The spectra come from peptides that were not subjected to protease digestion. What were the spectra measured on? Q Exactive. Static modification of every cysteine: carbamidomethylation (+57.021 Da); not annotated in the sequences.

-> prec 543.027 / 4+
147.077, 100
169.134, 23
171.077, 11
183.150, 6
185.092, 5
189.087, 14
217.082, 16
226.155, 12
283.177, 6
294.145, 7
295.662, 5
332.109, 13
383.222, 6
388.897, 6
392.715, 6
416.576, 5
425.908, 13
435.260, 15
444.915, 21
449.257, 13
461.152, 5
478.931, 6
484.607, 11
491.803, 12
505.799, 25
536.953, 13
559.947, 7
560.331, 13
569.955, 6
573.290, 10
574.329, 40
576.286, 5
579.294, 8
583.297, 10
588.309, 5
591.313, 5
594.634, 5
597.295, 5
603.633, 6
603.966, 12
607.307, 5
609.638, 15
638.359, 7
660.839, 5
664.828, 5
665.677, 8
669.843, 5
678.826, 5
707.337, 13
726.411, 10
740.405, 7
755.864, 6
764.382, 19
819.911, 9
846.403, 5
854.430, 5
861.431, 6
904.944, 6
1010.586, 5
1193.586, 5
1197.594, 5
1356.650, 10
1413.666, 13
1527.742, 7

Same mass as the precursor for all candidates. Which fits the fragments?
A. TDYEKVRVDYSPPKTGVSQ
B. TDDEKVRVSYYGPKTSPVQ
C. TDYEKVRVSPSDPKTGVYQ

Choose B, TDDEKVRVSYYGPKTSPVQ.

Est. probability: 0.99
Fragment ions:
- y1, 147.077
- b2, 217.082
- b3, 332.109
- b4, 461.152
- b10, 1193.586
- b10 2+, 597.295
- b11, 1356.650
- b11 2+, 678.826
- b12, 1413.666
- b12 2+, 707.337
- b13 2+, 755.864
- b14 2+, 819.911
- b16 3+, 609.638
- b15-H2O 2+, 861.431
- b16-H2O 2+, 904.944
- a2, 189.087
- int. GPK, 283.177